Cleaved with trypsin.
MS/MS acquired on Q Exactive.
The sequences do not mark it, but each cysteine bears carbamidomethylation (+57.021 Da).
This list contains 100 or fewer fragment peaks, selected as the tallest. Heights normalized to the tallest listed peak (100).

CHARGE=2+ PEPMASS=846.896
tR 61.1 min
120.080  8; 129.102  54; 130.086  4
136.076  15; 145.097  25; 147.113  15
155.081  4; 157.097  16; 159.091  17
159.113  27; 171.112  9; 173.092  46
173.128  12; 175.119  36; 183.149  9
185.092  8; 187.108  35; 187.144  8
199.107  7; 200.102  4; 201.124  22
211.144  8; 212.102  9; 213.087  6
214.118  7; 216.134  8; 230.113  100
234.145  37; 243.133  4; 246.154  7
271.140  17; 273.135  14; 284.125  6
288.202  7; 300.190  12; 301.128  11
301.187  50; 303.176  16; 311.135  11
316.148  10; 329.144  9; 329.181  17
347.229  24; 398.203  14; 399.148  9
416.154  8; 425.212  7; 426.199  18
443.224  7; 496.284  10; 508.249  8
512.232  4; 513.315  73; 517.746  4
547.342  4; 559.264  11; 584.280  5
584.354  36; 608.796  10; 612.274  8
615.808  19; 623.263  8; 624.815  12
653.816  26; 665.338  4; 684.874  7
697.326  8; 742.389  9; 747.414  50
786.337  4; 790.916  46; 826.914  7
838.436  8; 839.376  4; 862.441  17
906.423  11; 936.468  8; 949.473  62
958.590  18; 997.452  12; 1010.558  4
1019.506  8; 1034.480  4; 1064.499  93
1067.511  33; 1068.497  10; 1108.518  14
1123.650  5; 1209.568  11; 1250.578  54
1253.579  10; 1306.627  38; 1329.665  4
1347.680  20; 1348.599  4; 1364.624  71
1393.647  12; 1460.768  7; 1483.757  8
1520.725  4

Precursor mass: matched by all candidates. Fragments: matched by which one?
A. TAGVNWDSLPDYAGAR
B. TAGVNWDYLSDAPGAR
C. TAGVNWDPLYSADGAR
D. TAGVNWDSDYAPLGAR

D (TAGVNWDSDYAPLGAR). A count of matched b and y ions gives 13 for A, 12 for B, 12 for C and 16 for D.

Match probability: 90%
Fragment matches: internal GV-CO (129.10), imm Y (136.08), a2 (145.10), b2-H2O (155.08), internal GV (157.10), imm W (159.09), internal LG (171.11), b2 (173.09), y1 (175.12), b3-H2O (212.10), internal VN (214.12), b3 (230.11), y2 (246.15), internal GVN (271.14), internal NW-CO (273.14), internal NW (301.13), a4 (301.19), y3 (303.18), b4 (329.18), internal NWD (416.15), b5-H2O (425.21), b5-NH3 (426.20), b5 (443.22), y5-NH3 (496.28), y5 (513.32), y6 (584.35), b6-NH3 (612.27), y7 (747.41), y8 (862.44), y9 (949.47), y10 (1064.50), y11 (1250.58), y12 (1364.62), y14 (1520.73)
Apparently also in the isolation window: IPDADSHGLLQTVISK (2+), giving y1 (147.11), b2 (211.14), y2 (234.15), y3 (347.23), b5 (512.23), y5 (547.34), y9 (958.59), b14 (1460.77)